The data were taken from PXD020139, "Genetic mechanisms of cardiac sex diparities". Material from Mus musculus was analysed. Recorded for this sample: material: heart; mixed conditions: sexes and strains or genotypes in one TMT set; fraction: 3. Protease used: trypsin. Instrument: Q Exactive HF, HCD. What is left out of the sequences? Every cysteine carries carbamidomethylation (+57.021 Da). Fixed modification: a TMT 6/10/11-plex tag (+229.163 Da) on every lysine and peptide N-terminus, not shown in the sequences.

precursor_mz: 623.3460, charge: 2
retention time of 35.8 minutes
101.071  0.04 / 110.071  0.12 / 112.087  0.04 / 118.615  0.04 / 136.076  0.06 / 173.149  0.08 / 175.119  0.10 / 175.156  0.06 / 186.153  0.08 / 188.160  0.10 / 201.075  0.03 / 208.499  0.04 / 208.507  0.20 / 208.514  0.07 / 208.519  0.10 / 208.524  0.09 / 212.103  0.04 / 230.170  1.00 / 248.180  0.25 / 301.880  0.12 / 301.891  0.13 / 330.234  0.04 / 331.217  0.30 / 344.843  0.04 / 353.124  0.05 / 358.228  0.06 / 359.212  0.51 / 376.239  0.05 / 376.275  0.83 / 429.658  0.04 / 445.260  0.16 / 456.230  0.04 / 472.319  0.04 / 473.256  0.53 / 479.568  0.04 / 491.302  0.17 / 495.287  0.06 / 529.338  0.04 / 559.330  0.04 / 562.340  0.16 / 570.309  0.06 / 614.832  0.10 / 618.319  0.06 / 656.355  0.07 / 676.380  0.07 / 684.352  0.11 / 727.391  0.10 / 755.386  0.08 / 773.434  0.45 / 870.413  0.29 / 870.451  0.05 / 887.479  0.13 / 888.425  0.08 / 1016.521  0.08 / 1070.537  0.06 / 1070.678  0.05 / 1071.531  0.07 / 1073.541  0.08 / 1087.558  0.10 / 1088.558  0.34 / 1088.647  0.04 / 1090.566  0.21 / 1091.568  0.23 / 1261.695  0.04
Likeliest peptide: ENPNAN(+0.98)K (prob. 99%)
Calculated monoisotopic mass: 1244.6767 Da
Precursor error: +0.6 ppm
Matched intensity: 59%
Cleavages seen: 6 of 6
Residues the ladder does not order: none
Marked peaks: NP internal at 212.103, whole tag at 230.170, a1 at 331.217, b1 at 359.212, y1 at 376.275, a2 at 445.260, b2-NH3 at 456.230, b2 at 473.256, y2 at 491.302, y3 at 562.340, b3 at 570.309, precursor-NH3^2 at 614.832, a4 at 656.355, y4 at 676.380, b4 at 684.352, a5 at 727.391, b5 at 755.386, y5 at 773.434, b6 at 870.413, y6-NH3 at 870.451, y6 at 887.479